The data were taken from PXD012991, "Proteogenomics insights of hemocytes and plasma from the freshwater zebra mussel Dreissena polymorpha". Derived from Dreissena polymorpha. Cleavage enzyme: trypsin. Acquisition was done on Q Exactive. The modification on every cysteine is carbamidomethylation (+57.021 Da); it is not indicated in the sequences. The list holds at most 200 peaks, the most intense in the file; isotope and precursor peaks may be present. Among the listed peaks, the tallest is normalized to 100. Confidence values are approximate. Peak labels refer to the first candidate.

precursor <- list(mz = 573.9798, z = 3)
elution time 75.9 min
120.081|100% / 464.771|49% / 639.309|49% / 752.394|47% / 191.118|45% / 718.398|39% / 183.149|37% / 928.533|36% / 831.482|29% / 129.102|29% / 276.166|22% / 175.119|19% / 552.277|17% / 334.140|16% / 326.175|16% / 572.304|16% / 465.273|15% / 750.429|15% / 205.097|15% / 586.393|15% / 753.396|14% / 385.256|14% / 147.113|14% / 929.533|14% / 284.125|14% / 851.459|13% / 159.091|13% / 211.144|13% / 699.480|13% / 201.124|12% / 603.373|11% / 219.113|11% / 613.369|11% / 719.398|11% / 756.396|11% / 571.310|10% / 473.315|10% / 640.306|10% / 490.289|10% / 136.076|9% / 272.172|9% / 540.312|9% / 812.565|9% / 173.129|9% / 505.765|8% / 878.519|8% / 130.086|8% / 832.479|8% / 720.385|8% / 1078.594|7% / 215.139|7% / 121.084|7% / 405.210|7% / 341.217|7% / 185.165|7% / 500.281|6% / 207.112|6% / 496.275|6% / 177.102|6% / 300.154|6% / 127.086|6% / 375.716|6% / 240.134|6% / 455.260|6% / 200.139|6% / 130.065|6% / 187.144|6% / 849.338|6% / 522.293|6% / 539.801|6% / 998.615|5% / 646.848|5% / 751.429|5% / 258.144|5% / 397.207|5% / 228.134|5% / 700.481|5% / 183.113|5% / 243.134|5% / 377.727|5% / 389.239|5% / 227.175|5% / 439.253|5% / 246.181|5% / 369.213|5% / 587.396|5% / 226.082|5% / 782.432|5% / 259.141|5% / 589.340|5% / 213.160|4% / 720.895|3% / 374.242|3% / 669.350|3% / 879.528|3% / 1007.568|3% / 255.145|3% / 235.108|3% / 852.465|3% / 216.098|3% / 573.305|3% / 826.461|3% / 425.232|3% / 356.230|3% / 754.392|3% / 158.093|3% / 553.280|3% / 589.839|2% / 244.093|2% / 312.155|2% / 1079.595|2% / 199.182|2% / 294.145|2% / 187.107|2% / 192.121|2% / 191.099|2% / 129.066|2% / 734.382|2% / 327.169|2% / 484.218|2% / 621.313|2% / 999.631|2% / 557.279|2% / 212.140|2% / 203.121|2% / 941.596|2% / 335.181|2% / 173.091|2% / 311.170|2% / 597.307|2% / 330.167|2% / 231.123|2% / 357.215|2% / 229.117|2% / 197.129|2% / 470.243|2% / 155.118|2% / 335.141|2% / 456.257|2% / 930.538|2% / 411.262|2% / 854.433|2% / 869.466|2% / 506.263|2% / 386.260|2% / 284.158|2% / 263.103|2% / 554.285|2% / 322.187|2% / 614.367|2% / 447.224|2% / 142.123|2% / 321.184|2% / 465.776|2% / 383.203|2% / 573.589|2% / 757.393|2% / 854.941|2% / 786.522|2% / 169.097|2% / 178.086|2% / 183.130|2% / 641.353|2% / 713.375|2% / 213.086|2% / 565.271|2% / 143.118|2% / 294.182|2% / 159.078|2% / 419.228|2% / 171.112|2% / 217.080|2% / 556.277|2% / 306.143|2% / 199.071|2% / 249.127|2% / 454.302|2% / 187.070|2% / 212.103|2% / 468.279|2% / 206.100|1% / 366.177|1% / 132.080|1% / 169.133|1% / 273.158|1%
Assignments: y1 +R at 175.119 | y2 +T at 276.166 | y3 +E at 405.210 | y4 +F at 552.277 | y5 +S at 639.309 | y6 +I at 752.394 | y7 +V at 851.459 | b2 +VT at 201.124 | b6²⁺ at 321.184 | b8 +DI at 869.466 | y1-NH3 at 158.093 | y2-NH3 at 259.141 | y6-H2O at 734.382 | b2-H2O at 183.113 | b3-H2O at 284.158 | b4-H2O at 455.260 | b4-H2O²⁺ at 228.134 | a2 at 173.129 | int PAD at 284.125 | int ADI at 300.154 | int PADI at 397.207 | int PADIV at 496.275 | imm F at 120.081 | imm F 13C at 121.084 | y4 13C at 553.280 | y4 13C2 at 554.285 | y6 13C at 753.396 | y7 13C at 852.465
Potential peptides:
#1 VTTK[Carbamyl]PADIVISFETR | 90%
Precursor mass error: -1.6 ppm; Share of listed intensity explained: 28%; Protein: Peptidase metallopeptidase domain-containing protein (DPMN_064345, A0A9D4CDF6); Organism: Dreissena polymorpha; Measured neutral mass: 1718.918 Da; Residues the ladder does not order: V1-T2, T3-A6, D7-I8